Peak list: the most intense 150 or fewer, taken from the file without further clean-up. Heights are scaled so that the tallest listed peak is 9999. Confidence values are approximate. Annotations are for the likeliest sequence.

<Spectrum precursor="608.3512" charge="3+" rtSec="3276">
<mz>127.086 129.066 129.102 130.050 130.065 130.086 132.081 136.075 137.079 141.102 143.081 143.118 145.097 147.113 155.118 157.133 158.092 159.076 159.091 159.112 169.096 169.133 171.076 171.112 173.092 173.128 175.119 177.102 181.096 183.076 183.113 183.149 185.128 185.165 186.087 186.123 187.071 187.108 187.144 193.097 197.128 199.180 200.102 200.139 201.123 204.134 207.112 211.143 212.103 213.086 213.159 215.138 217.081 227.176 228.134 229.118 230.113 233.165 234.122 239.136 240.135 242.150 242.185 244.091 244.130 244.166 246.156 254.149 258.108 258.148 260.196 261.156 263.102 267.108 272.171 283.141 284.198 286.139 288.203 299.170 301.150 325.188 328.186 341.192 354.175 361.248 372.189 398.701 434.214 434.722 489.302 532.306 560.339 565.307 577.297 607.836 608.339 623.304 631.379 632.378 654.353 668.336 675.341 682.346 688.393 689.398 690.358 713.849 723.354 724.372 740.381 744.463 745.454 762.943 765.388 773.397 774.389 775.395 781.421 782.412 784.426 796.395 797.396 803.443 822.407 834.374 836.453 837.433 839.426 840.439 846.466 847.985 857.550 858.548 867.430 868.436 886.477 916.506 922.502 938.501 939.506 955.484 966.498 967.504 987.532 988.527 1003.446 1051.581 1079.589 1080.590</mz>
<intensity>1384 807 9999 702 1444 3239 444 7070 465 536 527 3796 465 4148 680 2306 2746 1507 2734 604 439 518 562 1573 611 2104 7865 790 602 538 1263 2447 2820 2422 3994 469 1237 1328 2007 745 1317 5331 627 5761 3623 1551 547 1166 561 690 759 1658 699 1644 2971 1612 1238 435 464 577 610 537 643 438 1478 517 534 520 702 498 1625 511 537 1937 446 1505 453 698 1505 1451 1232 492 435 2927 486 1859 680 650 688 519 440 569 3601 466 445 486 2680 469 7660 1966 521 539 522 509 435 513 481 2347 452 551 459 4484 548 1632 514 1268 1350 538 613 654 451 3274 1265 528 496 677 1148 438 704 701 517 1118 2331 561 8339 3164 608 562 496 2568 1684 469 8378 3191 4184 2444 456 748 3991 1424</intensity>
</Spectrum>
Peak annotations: 129.066 b(1), 129.102 y(1)-H2O, 130.086 y(1)-NH3, 147.113 y(1), 158.092 a(2), 186.087 b(2), 242.185 y(2)-H2O, 260.196 y(2), 283.141 int(AQT-H2O), 284.198 int(AVL), 286.139 int(DAV), 299.170 b(3), 301.150 int(AQT), 341.192 b(6)++, 361.248 y(3), 372.189 int(AAQT), 398.701 b(7)++, 434.214 b(8)++, 489.302 y(4), 560.339 y(5), 631.379 y(6), 632.378 y(6) iso1, 668.336 int(PREDAV), 744.463 y(7), 762.943 y(14)++, 796.395 b(7), 797.396 b(7) iso1, 847.985 y(16)++, 857.550 y(8), 858.548 y(8) iso1, 867.430 b(8), 868.436 b(8) iso1, 938.501 a(9), 939.506 a(9) iso1, 966.498 b(9), 967.504 b(9) iso1, 1079.589 b(10), 1080.590 b(10) iso1
Top candidate: (cam)-AGLPREDAVLLAAQTLK (85%)
Precursor error: +0.3 ppm
Observed mass: 1822.032 Da

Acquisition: Sample from Phaeodactylum tricornutum. The sample: material: cells. Protease for the digest: trypsin. Measurements were performed with Q Exactive Plus as the instrument.